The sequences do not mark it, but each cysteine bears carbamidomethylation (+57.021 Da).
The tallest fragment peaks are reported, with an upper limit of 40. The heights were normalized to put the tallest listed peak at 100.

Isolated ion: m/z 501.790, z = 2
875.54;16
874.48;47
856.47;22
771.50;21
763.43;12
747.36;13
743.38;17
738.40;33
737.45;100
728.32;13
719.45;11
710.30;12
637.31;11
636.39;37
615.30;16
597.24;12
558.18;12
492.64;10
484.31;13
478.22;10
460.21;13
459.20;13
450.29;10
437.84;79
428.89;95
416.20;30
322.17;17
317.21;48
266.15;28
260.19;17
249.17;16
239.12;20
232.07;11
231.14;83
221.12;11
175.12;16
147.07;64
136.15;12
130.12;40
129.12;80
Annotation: y1+ at 147.07, y2+ at 260.19, y3+ at 317.21, y4+ at 416.20, y6+ at 636.39, y7+ at 737.45, y8+ at 874.48, y8++ at 437.84, b2+ at 266.15, b7+ at 743.38, b8+ at 856.47, y1-H2O+ at 129.12, y7-H2O+ at 719.45, b2-NH3+ at 249.17, b8++ or y8-H2O++ at 428.89, parent-H2O++ at 492.64, immonium Y at 136.15, y6+ iso1 at 637.31, y7+ iso1 at 738.40, y8+ iso1 at 875.54
Match: KHTGYVGLK (secure)
Chemical formula: C46H75N13O12
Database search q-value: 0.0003
Species: Homo sapiens
Neutral mass: 1001.565 Da
Residues the ladder does not order: G4-Y5

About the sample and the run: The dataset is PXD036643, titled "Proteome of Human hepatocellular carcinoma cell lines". Organism: Homo sapiens. Experimental condition: run type: fraction series; strain: HCCLM3; material: cultured cells; health: hepatocellular carcinoma; medium: DMEM with 10% fetal bovine serum; extract: whole-cell lysate tryptic peptides, high-pH reversed-phase fractionated; fraction: 4. Protease: trypsin. Precursors were fragmented using HCD; instrument: Q Exactive HF. Fragment tolerance: 0.5 m/z.